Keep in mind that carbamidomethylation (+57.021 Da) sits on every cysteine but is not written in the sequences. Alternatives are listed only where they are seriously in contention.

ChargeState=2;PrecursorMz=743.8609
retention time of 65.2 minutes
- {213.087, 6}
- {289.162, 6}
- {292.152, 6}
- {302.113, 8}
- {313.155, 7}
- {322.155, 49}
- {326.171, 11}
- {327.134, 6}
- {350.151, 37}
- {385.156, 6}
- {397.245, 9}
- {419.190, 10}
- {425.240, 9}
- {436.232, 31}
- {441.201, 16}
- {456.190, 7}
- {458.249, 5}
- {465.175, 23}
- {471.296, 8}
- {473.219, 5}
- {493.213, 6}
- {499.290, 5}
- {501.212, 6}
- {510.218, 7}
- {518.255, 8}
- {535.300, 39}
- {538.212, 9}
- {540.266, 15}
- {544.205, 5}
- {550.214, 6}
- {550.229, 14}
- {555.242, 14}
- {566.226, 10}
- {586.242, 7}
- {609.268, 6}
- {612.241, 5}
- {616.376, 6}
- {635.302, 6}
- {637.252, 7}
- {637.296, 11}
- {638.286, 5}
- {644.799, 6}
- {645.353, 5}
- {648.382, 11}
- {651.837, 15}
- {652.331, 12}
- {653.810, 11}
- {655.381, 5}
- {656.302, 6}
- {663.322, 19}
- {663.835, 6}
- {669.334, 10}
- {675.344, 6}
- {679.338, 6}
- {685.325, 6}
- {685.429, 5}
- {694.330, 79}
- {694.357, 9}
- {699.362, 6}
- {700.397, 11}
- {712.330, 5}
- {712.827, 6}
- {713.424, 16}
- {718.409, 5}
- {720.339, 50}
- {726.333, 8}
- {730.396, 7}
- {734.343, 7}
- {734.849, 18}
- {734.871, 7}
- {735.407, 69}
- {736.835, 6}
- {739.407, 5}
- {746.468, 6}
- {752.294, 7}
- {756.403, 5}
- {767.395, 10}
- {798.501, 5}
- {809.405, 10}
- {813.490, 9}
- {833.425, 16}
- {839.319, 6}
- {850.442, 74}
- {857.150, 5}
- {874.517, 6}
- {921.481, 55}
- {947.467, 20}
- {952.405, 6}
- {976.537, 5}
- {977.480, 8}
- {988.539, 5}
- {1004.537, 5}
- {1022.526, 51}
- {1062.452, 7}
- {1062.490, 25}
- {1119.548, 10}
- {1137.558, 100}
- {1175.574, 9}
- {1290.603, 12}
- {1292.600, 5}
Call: YWDTADSIVFNR
Est. probability: 90%
Formula: C68H95N17O21
Theoretical neutral mass: 1485.6888 Da
Error: +12.4 ppm
Cleavages seen: 9 of 11
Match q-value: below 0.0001
Measured neutral mass: 1485.707 Da
Residues the ladder does not order: Y1-W2, N11-R12
Matched peaks: y2 +NR = 289.162, y3 +F = 436.232, y4 +V = 535.300, y5 +I = 648.382, y6 +S = 735.407, y7 +D = 850.442, y8 +A = 921.481, y9 +T = 1022.526, y10 +D = 1137.558, b2 +YW = 350.151, b3 +D = 465.175, b4 +T = 566.226, b5 +A = 637.252, b6 +D = 752.294, b7 +S = 839.319, b8 +I = 952.405, y7-NH3 = 833.425, y10-H2O = 1119.548, y11-NH3^2 = 653.810, a2 = 322.155, a5 = 609.268, precursor-H2O^2 = 734.849, int(WD) = 302.113

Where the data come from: The sample derives from Adineta vaga. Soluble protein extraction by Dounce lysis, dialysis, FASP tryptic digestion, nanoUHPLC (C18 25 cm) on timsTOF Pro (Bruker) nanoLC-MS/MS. Digestion was done with trypsin. Instrument used: timsTOF Pro.